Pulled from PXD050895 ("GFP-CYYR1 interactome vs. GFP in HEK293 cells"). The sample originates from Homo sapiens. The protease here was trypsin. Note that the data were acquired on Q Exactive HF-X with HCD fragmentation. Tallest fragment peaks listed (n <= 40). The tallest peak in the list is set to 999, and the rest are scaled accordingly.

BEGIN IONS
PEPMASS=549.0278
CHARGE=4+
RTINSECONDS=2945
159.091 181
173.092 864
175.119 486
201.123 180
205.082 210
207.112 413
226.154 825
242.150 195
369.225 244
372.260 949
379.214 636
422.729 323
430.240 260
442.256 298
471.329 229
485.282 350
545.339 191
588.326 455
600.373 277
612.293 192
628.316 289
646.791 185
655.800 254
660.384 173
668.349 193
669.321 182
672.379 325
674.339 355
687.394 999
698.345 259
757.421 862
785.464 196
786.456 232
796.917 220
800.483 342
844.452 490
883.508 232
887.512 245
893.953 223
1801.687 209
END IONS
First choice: TAAYGHFGRDSFPWEVPKK
How sure: 90%
Chemical formula: C103H145N27O27
Error: +0.8 ppm
Cleavages seen: 8 of 18
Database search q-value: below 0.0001
Source protein: S-adenosylmethionine synthase isoform type-2 (MAT2A, P31153)
Residues: 374-392
Organism: Homo sapiens
Residues whose order the peaks leave open: T1-A2, A3-Y4, G5-H6, F7-F12, P17-K19
Assignments: y_3 = 372.260, b_2 = 173.092, y_17+++ = 674.339, y_7++ = 442.256, y_5 = 600.373, b_12++ = 655.800, y_7 = 883.508, y_6 = 786.456, y_4 = 471.329, y_15++ = 893.953, y_13++ = 796.917, b_12-H2O++ = 646.791, imm. W = 159.091
Looks chimeric with: RVQFGVLSPDELKR, charge 3, m/z 548.65; its peaks: y_1 = 175.119, y_4 = 545.339, b_5 = 588.326, b_6 = 687.394, y_6 = 757.421, b_7 = 800.483, y_7 = 844.452, b_8 = 887.512